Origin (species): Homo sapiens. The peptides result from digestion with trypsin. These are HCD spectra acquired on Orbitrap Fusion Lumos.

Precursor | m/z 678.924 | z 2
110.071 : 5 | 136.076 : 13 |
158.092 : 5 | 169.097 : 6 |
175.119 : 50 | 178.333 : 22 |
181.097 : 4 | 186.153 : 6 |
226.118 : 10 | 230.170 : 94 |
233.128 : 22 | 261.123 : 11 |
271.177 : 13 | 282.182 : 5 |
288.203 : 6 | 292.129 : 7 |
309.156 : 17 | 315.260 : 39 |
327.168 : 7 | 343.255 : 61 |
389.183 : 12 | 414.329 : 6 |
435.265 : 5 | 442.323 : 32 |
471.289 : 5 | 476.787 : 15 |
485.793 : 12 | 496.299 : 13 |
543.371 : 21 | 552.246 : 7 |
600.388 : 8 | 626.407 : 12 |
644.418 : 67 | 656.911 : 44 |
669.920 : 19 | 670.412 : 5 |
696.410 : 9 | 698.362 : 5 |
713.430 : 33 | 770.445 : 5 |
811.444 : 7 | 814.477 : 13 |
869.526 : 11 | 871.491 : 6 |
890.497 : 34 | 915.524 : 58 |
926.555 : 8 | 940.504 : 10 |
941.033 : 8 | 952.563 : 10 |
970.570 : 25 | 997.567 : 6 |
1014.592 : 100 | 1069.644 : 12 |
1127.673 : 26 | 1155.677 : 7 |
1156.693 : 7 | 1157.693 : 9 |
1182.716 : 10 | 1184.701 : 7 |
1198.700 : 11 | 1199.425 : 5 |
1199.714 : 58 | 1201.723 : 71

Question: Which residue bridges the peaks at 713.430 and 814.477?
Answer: The step is 101.047; threonine (T) has residue mass 101.048 and matches it.

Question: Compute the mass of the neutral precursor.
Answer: Taking the proton mass 1.00728 off the m/z and then multiplying by 2 gives 1355.833 Da.

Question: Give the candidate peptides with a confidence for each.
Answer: (tmt)-IVTTPQTVLR
Confidence in the match: secure, 99%

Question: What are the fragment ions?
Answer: 158.092 y1-17 | 175.119 y1 | 226.118 int. PQ | 230.170 tag ion | 271.177 y2-17 | 288.203 y2 | 309.156 int. TPQ-18 | 315.260 a1 | 327.168 int. TPQ | 343.255 b1 | 414.329 a2 | 442.323 b2 | 471.289 y4-17 | 543.371 b3 | 626.407 b4-18 | 644.418 b4 | 669.920 prec-18^2 | 670.412 prec-17^2 | 696.410 y6-17 | 713.430 y6 | 814.477 y7 | 869.526 b6 | 915.524 y8 | 952.563 b7-18 | 970.570 b7 | 997.567 y9-17 | 1014.592 y9 | 1069.644 b8 | 1182.716 b9